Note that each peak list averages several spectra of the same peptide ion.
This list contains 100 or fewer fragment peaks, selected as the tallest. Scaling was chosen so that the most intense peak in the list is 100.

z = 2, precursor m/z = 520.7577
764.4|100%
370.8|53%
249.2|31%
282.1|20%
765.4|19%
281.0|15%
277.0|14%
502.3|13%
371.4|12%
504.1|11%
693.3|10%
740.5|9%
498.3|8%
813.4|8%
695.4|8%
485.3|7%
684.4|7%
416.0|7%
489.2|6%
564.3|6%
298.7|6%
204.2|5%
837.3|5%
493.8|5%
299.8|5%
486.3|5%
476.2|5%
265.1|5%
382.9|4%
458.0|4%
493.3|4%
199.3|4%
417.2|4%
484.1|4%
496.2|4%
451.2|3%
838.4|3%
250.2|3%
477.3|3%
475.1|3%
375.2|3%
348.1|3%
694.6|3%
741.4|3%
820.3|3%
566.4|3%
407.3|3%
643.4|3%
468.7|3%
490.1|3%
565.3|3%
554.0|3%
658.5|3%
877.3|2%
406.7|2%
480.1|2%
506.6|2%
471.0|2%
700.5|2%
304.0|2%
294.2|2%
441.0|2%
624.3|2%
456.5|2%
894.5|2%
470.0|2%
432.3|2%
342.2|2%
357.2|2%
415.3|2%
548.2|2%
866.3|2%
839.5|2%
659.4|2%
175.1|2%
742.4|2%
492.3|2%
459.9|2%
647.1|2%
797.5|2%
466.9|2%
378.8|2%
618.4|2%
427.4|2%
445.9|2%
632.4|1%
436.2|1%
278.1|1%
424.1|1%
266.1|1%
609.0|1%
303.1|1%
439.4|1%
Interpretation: YIAEM(+15.99)NVGK
Conf.: 99%
Modifications: oxidation on M5 | Molecular formula: C45H73N11O15S | Cleavages seen: 5 of 8 | Order taken from the database: Y1-I2, N6-V7, G8-K9
Peaks accounted for:
204.2: y2
249.2: a2
277.0: b2
348.1: b3
564.3: y5
565.3: y5 iso1
624.3: b5
693.3: y6
764.4: y7
765.4: y7 iso1
820.3: b7-17
837.3: b7
838.4: b7 iso1

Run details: This sample is of Schizosaccharomyces pombe origin. Ions fragmented via CID. Fragment tolerance: 0.5 m/z.